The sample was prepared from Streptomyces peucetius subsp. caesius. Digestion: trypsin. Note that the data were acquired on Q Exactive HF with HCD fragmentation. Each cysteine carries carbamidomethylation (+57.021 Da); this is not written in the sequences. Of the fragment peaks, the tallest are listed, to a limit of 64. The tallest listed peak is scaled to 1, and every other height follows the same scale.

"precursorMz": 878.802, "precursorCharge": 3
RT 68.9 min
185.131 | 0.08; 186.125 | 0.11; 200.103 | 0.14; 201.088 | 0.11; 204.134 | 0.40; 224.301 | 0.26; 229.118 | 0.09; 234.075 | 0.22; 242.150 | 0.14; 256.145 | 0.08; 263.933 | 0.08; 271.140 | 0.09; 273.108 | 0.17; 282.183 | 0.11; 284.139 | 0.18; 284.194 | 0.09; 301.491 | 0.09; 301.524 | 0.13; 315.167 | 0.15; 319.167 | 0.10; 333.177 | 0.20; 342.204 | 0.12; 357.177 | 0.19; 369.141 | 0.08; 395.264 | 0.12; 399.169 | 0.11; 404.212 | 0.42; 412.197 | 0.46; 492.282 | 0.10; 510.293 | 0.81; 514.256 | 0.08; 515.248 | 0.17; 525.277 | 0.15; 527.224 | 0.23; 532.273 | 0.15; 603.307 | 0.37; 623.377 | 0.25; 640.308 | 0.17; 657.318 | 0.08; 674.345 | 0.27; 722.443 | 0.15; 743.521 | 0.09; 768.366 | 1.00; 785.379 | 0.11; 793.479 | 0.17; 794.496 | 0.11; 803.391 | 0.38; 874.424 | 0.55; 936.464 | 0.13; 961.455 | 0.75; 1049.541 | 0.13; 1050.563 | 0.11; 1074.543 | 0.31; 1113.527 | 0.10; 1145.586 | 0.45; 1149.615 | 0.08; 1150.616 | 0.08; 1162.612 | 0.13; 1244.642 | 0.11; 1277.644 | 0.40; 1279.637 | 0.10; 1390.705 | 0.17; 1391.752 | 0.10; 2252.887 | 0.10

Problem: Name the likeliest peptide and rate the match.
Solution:
* LQDPWQPALLDLVALSAEAAQAEGK 99%

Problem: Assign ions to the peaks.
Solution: 768.366 b6, 510.293 int PALLD, 961.455 y10, 874.424 y9, 412.197 int PWQ, 1145.586 y12, 404.212 y4, 1277.644 b11, 204.134 y2, 803.391 y8, 603.307 y6, 1074.543 y11, 674.345 y7, 623.377 int PALLDL, 527.224 int QDPW, 333.177 y3, 357.177 b3, 284.139 int PW, 515.248 y5-NH3, 640.308 b5, 532.273 y5, 315.167 y3-H2O, 242.150 b2, 200.103 int AQ, 936.464 b8, 1049.541 b9, 1162.612 b10, 395.264 int PALL, 342.204 int LLD, 785.379 y8-H2O, 201.088 int AE, 399.169 int DPW, 1244.642 y13, 186.125 y2-H2O, 282.183 int PAL, 229.118 int LD, 284.194 int LVA, 271.140 int AAQ, 514.256 y5-H2O, 657.318 y7-NH3, 256.145 int PW-CO

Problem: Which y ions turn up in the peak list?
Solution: y2, y3, y4, y5, y6, y7, y8, y9, y10, y11, y12 and y13.

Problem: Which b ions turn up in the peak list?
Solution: b2, b3, b5, b6, b8, b9, b10 and b11.